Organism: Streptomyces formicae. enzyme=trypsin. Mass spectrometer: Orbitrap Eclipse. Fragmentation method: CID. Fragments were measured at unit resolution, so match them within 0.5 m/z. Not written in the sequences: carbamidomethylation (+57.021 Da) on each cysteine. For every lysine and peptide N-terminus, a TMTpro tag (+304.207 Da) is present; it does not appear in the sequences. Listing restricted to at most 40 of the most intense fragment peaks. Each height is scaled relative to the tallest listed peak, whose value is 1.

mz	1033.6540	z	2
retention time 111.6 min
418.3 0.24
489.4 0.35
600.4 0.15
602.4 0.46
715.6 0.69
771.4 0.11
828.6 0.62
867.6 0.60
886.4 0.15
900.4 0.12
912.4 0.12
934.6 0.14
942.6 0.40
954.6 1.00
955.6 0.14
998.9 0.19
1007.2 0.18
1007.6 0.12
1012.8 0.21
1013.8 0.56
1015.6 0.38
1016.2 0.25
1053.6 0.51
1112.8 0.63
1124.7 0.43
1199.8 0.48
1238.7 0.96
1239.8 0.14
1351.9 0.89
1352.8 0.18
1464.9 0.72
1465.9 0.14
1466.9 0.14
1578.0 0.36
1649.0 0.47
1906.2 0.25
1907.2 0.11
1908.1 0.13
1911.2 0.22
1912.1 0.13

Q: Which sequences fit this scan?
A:
1. LALLLNAVSPAVGGVLVR [near certain, 99%]

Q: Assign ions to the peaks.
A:
ion	m/z
y10	954.6
y13	1238.7
y14	1351.9
y15	1464.9
b4	715.6
b8	1112.8
b5	828.6
y9	867.6
b7	1013.8
y11	1053.6
b9	1199.8
y17	1649.0
b3	602.4
y12	1124.7
b6	942.6
y16	1578.0
b2	489.4
b1	418.3
y14 13C	1352.8
y6	600.4
y10 13C	955.6
y13 13C	1239.8
y15 13C	1465.9